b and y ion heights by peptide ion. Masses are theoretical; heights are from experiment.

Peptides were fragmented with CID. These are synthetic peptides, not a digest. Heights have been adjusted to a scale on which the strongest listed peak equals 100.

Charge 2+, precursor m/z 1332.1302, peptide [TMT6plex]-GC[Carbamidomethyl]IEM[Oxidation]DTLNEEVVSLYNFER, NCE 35
565.27 17 y4
689.35 50 b4
728.34 33 y5
841.42 17 y6
928.45 83 y7
951.41 67 b6
1027.52 50 y8
1126.59 50 y9
1255.63 67 y10
1279.59 33 b9
1498.72 33 y12
1636.74 17 b12
1712.85 100 y14
1735.81 17 b13

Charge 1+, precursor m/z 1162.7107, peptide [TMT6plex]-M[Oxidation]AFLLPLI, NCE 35
377.21 1 b1
448.24 2 b2
595.31 8 b3
708.40 26 b4
821.48 100 b5
918.53 3 b6
1031.62 15 b7

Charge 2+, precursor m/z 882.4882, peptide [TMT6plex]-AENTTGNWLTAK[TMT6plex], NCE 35
301.21 16 b1
376.28 61 y1
430.25 46 b2
447.31 54 y2
544.29 36 b3
548.36 100 y3
645.34 32 b4
661.44 70 y4
732.39 1 y11^2
746.39 36 b5
803.41 32 b6
847.52 55 y5
917.45 75 b7
961.57 22 y6
1018.59 73 y7
1103.53 79 b8
1119.64 57 y8
1216.62 74 b9
1220.68 33 y9
1317.66 52 b10
1334.73 53 y10
1388.70 31 b11
1463.77 26 y11

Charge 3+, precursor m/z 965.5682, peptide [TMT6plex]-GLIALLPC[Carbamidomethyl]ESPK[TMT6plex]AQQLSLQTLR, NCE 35
287.19 2 b1
315.70 2 y5^2
359.22 12 y6^2
389.25 7 y3
400.28 19 b2
513.36 26 b3
517.31 5 y4
543.82 5 y9^2
584.40 53 b4
630.39 7 y5
697.48 79 b5
717.43 28 y6
757.96 12 y11^2
806.49 60 y12^2
810.57 93 b6
830.51 47 y7
850.01 65 y13^2
869.52 26 b12^2
905.04 30 b13^2
907.62 19 b7
914.53 40 y14^2
958.57 9 y8
969.07 9 b14^2
994.54 12 y15^2
1033.10 16 b15^2
1043.07 100 y16^2
1067.65 7 b8
1086.63 21 y9
1089.64 28 b16^2
1099.61 70 y17^2
1133.16 19 b17^2
1156.15 28 y18^2
1157.66 14 y10
1189.70 14 b18^2
1191.67 44 y19^2
1196.69 23 b9
1248.21 40 y20^2
1253.73 23 b19^2
1283.72 28 b10
1304.76 12 y21^2
1360.79 28 b21^2
1380.78 2 b11
1514.92 2 y11
1611.97 16 y12
1699.01 5 y13
1738.03 2 b12

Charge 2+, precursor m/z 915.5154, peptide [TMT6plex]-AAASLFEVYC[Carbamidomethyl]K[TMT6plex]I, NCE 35
301.21 7 b1
372.24 15 b2
443.28 18 b3
489.36 12 y2
520.79 2 y6^2
530.31 22 b4
643.40 33 b5
649.39 25 y3
650.86 10 y8^2
694.38 18 y9^2
729.90 7 y10^2
765.42 3 y11^2
790.47 28 b6
812.45 63 y4
849.97 100 b11^2
911.52 5 y5
919.51 22 b7
1018.58 32 b8
1040.56 23 y6
1181.64 17 b9
1187.63 30 y7
1300.72 10 y8
1341.67 8 b10
1387.75 22 y9
1458.79 18 y10
1529.82 12 y11

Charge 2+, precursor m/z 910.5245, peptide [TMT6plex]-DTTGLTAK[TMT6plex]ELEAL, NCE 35
345.20 14 b1
446.24 6 b2
547.29 7 b3
604.31 12 b4
623.87 18 b8^2
688.40 44 b9^2
717.40 16 b5
744.94 35 b10^2
809.46 100 b11^2
818.45 11 b6
844.98 47 b12^2
889.48 9 b7
931.57 10 y6
1002.60 13 y7
1103.65 17 y8
1216.73 4 y9
1246.74 3 b8
1273.76 13 y10
1374.80 6 y11
1375.78 7 b9
1475.85 11 y12

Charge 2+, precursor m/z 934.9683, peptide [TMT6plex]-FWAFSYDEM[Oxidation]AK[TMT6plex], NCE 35
376.28 85 y1
377.24 57 b1
447.31 20 y2
501.24 3 y6^2
544.76 7 y7^2
563.32 44 b2
594.35 10 y3
618.29 6 y8^2
634.36 66 b3
653.81 3 y9^2
723.39 42 y4
781.42 60 b4
838.42 29 y5
868.46 42 b5
1001.48 21 y6
1031.52 18 b6
1088.51 41 y7
1146.55 100 b7
1235.58 34 y8
1275.59 23 b8
1306.62 23 y9
1422.62 5 b9
1492.70 22 y10
1493.66 48 b10

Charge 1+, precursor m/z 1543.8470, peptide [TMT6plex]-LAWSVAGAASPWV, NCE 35
600.37 11 b3
687.35 20 y7
758.38 5 y8
786.47 24 b5
857.45 31 y9
914.53 38 b7
985.57 54 b8
1056.60 69 b9
1130.56 3 y11
1143.64 100 b10
1240.69 1 b11
1426.77 14 b12

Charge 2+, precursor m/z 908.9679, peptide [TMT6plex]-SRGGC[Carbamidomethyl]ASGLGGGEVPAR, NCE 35
317.20 4 b1
343.21 22 y3
428.24 3 y9^2
442.28 82 y4
456.75 5 y10^2
473.30 12 b2
595.30 4 b11^2
623.81 4 b12^2
628.34 4 y6
644.31 3 y14^2
672.82 11 y15^2
685.36 9 y7
688.33 97 b13^2
737.87 41 b14^2
742.38 35 y8
747.38 11 b5
750.87 23 y16^2
786.39 16 b15^2
818.41 16 b6
821.91 50 b16^2
855.47 30 y9
912.49 5 y10
999.52 8 y11
1070.56 19 y12
1075.55 8 b9
1132.57 7 b10
1230.59 4 y13
1246.62 4 b12
1287.61 9 y14
1344.63 45 y15
1375.66 100 b13
1474.73 51 b14
1642.82 11 b16